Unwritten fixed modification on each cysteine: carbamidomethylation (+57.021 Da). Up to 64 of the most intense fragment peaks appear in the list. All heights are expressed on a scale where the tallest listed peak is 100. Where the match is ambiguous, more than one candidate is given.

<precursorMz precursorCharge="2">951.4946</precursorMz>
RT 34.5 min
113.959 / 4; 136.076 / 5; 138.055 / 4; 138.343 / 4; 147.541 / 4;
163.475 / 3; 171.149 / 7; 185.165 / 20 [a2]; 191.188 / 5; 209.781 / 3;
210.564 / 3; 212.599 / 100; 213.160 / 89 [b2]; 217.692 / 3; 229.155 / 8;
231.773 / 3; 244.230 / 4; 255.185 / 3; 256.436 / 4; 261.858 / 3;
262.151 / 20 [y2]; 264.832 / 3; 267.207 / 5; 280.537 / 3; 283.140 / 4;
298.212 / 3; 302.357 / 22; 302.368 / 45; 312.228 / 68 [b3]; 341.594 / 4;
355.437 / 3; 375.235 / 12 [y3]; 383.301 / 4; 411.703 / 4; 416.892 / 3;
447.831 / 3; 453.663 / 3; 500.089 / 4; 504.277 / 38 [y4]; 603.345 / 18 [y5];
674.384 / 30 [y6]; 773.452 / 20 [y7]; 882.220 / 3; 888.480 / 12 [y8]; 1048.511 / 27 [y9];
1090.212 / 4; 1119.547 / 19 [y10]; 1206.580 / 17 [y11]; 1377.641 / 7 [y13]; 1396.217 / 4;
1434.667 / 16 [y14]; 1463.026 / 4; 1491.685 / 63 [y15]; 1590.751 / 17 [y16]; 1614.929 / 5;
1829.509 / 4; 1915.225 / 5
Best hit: VLVVGGGNSACDVAVEISR (secure, 99%)
Elemental formula: C79H136N24O28S | Precursor mass error: +3.7 ppm | Explained intensity: 61% | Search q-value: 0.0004 | Order not fixed by the main ion series: V1-L2, G7-N8, S18-R19

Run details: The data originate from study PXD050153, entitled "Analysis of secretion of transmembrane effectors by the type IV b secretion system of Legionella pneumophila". Source organism: Legionella pneumophila. Protease used: trypsin. Spectra were recorded on Q Exactive using HCD fragmentation.